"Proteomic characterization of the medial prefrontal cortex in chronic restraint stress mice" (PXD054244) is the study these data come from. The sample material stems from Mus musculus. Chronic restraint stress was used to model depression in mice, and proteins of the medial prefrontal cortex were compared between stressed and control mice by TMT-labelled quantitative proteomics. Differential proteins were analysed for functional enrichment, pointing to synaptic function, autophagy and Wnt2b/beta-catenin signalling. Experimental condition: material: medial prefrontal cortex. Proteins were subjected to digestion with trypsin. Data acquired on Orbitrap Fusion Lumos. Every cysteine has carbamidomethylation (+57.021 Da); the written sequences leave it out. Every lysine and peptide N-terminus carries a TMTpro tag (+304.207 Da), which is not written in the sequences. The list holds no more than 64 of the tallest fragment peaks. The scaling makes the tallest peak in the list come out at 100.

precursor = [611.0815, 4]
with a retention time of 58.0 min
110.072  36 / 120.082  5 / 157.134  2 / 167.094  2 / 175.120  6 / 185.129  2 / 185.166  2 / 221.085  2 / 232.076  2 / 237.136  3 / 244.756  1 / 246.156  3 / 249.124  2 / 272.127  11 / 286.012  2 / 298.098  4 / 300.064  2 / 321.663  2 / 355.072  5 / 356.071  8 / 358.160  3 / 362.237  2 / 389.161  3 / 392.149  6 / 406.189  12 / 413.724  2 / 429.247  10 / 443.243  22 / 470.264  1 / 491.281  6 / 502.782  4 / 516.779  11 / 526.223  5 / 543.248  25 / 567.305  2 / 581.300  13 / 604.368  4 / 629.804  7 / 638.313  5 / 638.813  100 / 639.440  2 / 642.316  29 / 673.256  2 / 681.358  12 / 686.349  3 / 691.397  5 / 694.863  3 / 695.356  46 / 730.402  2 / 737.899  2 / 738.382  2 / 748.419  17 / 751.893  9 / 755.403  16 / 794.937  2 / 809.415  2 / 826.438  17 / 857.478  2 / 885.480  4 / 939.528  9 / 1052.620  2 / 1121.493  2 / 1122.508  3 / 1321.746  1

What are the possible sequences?
GELSGHFEDLLLAIVHCAR (confidence 0.99)

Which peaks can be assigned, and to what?
b9^2+ 638.813
b10^2+ 695.356
immonium H 110.072
y5 642.316
y4 543.248
b6^2+ 443.243
y7 826.438
b5 748.419
y6 755.403
b8^2+ 581.300
y3 406.189
y4^2+ 272.127
b7^2+ 516.779
b11^2+ 751.893
y8 939.528
b9-18^2+ 629.804
y1 175.120
internal FED 392.149
b2 491.281
y4-17 526.223
b4 691.397
immonium F 120.082
b3 604.368
b6 885.480
internal HC 298.098
b10-18^2+ 686.349
y2 246.156
internal EDL 358.160
y3-17 389.161
internal VH 237.136
y7^2+ 413.724
b5-18 730.402
y5^2+ 321.663
internal LA-28 157.134
y6-17 738.382
b1 362.237
internal CA 232.076
internal LA 185.129
y7-17 809.415
a6 857.478
y8^2+ 470.264